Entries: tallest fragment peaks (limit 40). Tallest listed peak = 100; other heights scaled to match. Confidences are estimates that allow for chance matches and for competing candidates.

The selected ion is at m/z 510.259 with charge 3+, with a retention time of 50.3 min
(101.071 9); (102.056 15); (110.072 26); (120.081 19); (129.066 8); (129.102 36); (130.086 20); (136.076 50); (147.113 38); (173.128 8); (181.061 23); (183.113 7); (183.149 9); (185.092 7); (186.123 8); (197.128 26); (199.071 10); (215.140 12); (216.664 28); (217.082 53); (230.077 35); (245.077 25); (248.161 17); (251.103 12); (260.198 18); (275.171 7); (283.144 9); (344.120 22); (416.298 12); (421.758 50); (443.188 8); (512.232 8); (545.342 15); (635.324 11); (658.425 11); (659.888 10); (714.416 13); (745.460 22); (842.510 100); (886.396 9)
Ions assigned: y1 = 147.113, y3 = 416.298, y4 = 545.342, y5 = 658.425, y6 = 745.460, y7 = 842.510, y7^2+ = 421.758, b2 = 245.077, y1-H2O = 129.102, y1-NH3 = 130.086, a2 = 217.082, int PS = 185.092, int VP = 197.128, int ND = 230.077, int NDN = 344.120, int NDNV = 443.188, imm(E) = 102.056
First choice: DENDNVPSIEIRK
Conf.: very strong
Chemical formula: C63H105N19O25; Theoretical neutral mass: 1527.7529 Da; Precursor neutral mass: 1527.755 Da

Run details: The sample derives from Mus musculus. Experimental condition: strain: C57BL/10J; extract: SDS lysate, MED FASP LysC and trypsin digest. Digestion: trypsin. Measured on Q Exactive HF (HCD).